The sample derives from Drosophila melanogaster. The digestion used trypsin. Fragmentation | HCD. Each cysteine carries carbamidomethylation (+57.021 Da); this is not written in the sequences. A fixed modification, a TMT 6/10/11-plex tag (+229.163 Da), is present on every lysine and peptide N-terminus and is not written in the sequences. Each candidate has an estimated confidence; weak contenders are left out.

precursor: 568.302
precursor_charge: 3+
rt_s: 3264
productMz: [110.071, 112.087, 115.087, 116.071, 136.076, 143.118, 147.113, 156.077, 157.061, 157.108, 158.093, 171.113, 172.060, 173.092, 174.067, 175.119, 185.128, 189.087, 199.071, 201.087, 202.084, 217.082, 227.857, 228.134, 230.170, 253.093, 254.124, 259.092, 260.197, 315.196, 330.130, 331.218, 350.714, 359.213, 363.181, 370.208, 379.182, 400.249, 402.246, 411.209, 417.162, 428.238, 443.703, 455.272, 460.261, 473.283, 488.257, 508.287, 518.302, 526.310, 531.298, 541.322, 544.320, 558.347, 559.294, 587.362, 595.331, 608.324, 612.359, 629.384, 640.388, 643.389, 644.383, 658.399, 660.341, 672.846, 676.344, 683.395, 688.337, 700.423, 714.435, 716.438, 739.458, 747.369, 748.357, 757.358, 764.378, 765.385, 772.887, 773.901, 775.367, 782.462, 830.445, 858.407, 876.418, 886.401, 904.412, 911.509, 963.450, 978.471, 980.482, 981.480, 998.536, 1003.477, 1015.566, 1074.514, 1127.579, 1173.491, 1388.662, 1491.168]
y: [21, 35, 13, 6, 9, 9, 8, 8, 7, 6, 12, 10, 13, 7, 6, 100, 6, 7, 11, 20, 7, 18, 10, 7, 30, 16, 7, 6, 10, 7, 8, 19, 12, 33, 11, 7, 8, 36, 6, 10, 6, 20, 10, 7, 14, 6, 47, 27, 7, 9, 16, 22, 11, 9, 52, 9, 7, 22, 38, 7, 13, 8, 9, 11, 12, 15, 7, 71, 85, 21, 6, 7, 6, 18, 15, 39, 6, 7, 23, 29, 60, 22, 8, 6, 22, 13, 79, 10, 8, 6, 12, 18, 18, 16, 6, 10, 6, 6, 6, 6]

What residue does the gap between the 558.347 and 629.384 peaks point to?
Difference 71.037, in line with alanine (A) (residue mass 71.037).

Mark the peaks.
imm R-NH3 (112.09), internal VA-CO (143.12), y1-H2O (157.11), y1-NH3 (158.09), internal VA (171.11), internal EA-CO (173.09), y1 (175.12), internal AL (185.13), internal ES-CO (189.09), internal ES-H2O (199.07), internal EA (201.09), internal ES (217.08), internal LN (228.13), cleaved tag (230.17), y5²⁺ (315.20), internal EAE (330.13), y2 (331.22), y6²⁺ (350.71), b1 (359.21), internal AALN (370.21), y7²⁺ (400.25), internal EAES (417.16), y3-NH3 (428.24), internal ALNR (455.27), a2 (460.26), b2 (488.26), y9²⁺ (508.29), a3 (531.30), y4-NH3 (541.32), y4 (558.35), b3 (559.29), y11²⁺ (608.32), y5-NH3 (612.36), y5 (629.38), a4 (660.34), y12²⁺ (672.85), y6-NH3 (683.40), b4 (688.34), y6 (700.42), a5 (747.37), b5-H2O (757.36), b5 (775.37), y7-NH3 (782.46), a6 (876.42), b6-H2O (886.40), b6 (904.41), y8-NH3 (911.51), y9-NH3 (998.54), b7 (1003.48), y9 (1015.57), b8 (1074.51), y10-NH3 (1127.58)

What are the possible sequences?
{"EEAESEVAALNRR": 0.99}

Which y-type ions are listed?
y1, y2, y4, y5, y6, y7, y9, y11 and y12.

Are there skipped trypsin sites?
missed=1; after R12.

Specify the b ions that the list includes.
b1, b2, b3, b4, b5, b6, b7 and b8.

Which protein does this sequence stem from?
Tropomyosin-1, isoforms 9A/A/B (Tm1, P06754), residues 133 to 145; it is shared, with other genes numbering 1.